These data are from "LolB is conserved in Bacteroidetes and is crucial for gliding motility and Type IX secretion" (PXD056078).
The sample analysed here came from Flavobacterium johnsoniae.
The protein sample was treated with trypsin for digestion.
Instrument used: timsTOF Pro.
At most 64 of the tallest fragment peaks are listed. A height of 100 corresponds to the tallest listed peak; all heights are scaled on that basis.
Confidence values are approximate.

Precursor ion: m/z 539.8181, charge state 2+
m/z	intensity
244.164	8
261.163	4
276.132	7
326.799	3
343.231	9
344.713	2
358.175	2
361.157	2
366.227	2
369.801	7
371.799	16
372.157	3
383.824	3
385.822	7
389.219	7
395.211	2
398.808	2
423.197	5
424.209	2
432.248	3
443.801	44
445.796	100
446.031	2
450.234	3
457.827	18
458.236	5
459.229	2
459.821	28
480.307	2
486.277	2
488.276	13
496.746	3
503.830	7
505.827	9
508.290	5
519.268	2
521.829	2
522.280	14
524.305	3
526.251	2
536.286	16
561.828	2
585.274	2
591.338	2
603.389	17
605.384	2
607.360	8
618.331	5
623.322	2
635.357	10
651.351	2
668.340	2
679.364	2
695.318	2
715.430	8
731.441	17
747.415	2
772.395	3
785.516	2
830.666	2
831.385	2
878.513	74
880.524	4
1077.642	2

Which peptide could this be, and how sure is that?
1) SIFQFLVPK, probability 0.99

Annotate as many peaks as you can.
878.513: y7
603.389: y5
731.441: y6
536.286: internal IFQF
343.231: y3
244.164: y2
389.219: internal IFQ
458.236: b4-H2O
366.227: y6^2
459.229: b4-NH3
623.322: b5

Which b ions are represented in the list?
b5.

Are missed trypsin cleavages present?
Missed sites: 0.